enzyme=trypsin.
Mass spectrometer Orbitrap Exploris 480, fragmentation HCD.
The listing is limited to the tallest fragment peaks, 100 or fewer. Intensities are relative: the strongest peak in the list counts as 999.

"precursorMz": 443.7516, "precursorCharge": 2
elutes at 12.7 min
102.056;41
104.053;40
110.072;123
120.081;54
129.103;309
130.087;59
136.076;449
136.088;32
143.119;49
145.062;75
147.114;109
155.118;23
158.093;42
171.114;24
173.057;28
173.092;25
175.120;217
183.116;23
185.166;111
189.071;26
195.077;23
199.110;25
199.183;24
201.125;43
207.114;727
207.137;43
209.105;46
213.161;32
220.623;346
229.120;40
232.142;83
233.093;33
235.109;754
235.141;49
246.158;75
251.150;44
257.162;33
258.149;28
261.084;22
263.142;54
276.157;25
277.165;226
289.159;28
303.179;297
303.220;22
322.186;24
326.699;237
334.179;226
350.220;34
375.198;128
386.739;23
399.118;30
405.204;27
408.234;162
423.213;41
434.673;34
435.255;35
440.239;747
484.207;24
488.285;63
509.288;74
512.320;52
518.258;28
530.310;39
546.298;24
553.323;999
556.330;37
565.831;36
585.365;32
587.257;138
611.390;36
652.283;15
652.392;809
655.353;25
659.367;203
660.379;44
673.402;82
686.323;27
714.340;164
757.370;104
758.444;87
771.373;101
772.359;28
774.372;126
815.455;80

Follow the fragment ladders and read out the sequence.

The precursor is at m/z 443.7516, its charge is 2+, and its neutral mass is 885.489 Da.

Series: y; read from: C-terminus; start: water plus a proton (19.018):
y1 175.120: +156.102 = R
y2 232.142: +57.022 = G
y3 303.179: +71.037 = A
y4 440.239: +137.060 = H
y5 553.323: +113.084 = L/I
y6 652.392: +99.069 = V
y7 815.455: +163.063 = Y
What remains between the final y ion and the whole peptide (MH+)? 71.04 = A

We read the b series from the N-terminus, starting from a proton (1.007):
b2 235.109: +234.102 = perhaps A + Y, or F + S, or H + P (order unknown)
b3 334.179: +99.070 = V
b? 655.353: +321.174 = a gap, left open
MH+ minus water minus the last b ion: 213.13 = perhaps G + R (order unknown)

The matching sequence is AYVLHAGR, which has a calculated mass of 885.482 Da. The ladders do not distinguish L from I.

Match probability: 99%
Annotated peaks: y5 (553.323), y6 (652.392), b2 (235.109), y4 (440.239), a2 (207.114), imm. Y (136.076), y4++ (220.623), y3 (303.179), y6++ (326.699), y5++ (277.165), b3 (334.179), y1 (175.120), y7++ (408.234), imm. H (110.072), internal-VL-CO (185.166), y2 (232.142), y7 (815.455), internal-YV (263.142), internal-HA (209.105), internal-LH (251.150), y1-NH3 (158.093), y4-NH3 (423.213), internal-VLH (350.220), internal-VL (213.161), b6 (655.353)